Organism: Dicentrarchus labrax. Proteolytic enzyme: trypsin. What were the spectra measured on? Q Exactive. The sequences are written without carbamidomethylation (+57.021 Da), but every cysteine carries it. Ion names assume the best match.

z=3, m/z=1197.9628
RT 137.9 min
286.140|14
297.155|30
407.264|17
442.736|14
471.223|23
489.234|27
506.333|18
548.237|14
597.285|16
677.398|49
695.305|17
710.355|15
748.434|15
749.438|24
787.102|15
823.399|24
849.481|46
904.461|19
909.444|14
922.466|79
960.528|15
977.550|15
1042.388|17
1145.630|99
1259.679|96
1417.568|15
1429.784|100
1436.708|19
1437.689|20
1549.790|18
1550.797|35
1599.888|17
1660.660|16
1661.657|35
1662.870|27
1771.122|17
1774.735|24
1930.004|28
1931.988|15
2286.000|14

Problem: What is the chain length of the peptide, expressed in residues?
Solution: A total of 35 residues.

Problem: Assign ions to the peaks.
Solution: 407.26: y3, 506.33: y4, 677.40: y6, 748.43: y7, 849.48: y8, 977.55: y9, 1145.63: y11, 1259.68: y12, 1429.78: y14, 1599.89: y16, 1930.00: y19, 548.24: b5, 695.31: b6, 823.40: b7, 922.47: b8, 1436.71: b14, 1549.79: b15, 1662.87: b16, 904.46: b8-H2O, 286.14: int(DGI), 297.16: int(PAQ)

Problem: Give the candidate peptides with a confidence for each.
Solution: {"FAAEEFKVPSATSAIITNDGIGINPAQTAGNVFLK": "99%"}

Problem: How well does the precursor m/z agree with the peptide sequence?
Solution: The mass error is +1.3 ppm, as the calculated m/z is 1197.9613.

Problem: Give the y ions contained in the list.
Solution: y3, y4, y6, y7, y8, y9, y11, y12, y14, y16 and y19.

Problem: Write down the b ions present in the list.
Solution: b5, b6, b7, b8, b14, b15 and b16.

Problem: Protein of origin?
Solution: Ubiquitin-fold modifier 1 (ufm1, A0A8C4DWL2), residues 35 to 69.